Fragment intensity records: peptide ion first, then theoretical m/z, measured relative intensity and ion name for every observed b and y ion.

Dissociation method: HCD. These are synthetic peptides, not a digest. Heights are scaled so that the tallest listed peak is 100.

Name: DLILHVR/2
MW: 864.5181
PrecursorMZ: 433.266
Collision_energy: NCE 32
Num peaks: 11
175.12 20 y1
229.12 46 b2
262.67 14 y4^2
274.19 12 y2
319.21 18 y5^2
342.20 10 b3
375.75 4 y6^2
411.25 58 y3
524.33 100 y4
592.35 1 b5
637.41 57 y5

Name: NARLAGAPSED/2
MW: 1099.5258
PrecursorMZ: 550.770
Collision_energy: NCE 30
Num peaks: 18
134.04 25 y1
186.09 2 b2
263.09 8 y2
292.17 1 b6^2
327.69 4 b7^2
342.19 3 b3
350.12 5 y3
376.21 5 b8^2
447.17 51 y4
455.27 3 b4
518.21 2 y5
526.31 12 b5
583.33 8 b6
654.37 100 b7
759.35 2 y8
838.45 17 b9
915.45 2 y9
967.50 2 b10

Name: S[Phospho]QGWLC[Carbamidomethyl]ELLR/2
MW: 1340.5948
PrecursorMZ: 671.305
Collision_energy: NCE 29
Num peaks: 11
175.12 17 y1
288.20 11 y2
296.06 11 b2
353.09 17 b3
401.29 9 y3
495.27 7 y7^2
530.33 17 y4
690.36 54 y5
803.44 75 y6
989.52 100 y7
1046.55 39 y8

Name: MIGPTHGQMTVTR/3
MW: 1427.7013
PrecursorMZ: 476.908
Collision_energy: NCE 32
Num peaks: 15
175.12 10 y1
245.13 7 b2
276.17 3 y2
375.24 3 y3
465.23 35 y8^2
477.22 7 b9^2
515.76 6 y9^2
564.28 13 y10^2
592.80 100 y11^2
607.32 8 y5
649.34 21 y12^2
735.38 6 y6
792.40 37 y7
929.46 9 y8
1030.51 7 y9

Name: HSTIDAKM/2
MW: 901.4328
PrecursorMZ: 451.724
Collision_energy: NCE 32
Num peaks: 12
150.06 73 y1
225.10 28 b2
278.15 83 y2
326.15 86 b3
349.19 75 y3
377.20 8 b7^2
439.23 14 b4
464.22 29 y4
554.26 100 b5
577.30 13 y5
625.29 59 b6
753.39 11 b7

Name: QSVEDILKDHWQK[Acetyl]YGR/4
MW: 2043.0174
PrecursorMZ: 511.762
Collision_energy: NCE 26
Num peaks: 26
175.12 2 y1
216.10 2 b2
232.14 5 y2
395.20 15 y3
420.55 4 y9^3
440.23 16 y6^2
458.24 17 y10^3
495.94 30 y11^3
508.76 6 y7^2
534.28 36 y12^3
559.24 2 b5
565.31 23 y4
566.27 16 y8^2
577.29 100 y13^3
583.30 2 b10^2
610.32 55 y14^3
630.32 39 y9^2
639.33 31 y15^3
676.34 49 b11^2
686.86 44 y10^2
693.37 17 y5
740.36 5 b12^2
743.40 10 y11^2
800.92 24 y12^2
865.44 18 y13^2
879.45 5 y6

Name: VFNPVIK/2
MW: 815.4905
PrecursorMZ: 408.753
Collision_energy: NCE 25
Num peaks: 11
147.11 7 y1
247.14 28 b2
260.20 9 y2
359.22 3 y6^2
359.27 3 y3
361.19 5 b3
456.32 39 y4
458.24 6 b4
557.31 1 b5
570.36 100 y5
717.43 85 y6

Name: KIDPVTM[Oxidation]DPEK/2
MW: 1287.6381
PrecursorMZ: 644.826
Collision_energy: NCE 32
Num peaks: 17
147.11 17 y1
242.19 15 b2
276.16 4 y2
357.21 81 b3
373.21 86 y3
466.72 9 y8^2
488.24 9 y4
524.24 6 y9^2
553.33 4 b5
635.27 5 y5
736.32 20 y6
835.39 4 y7
916.44 32 b8
932.44 100 y8
1047.47 59 y9
1142.54 6 b10
1160.55 20 y10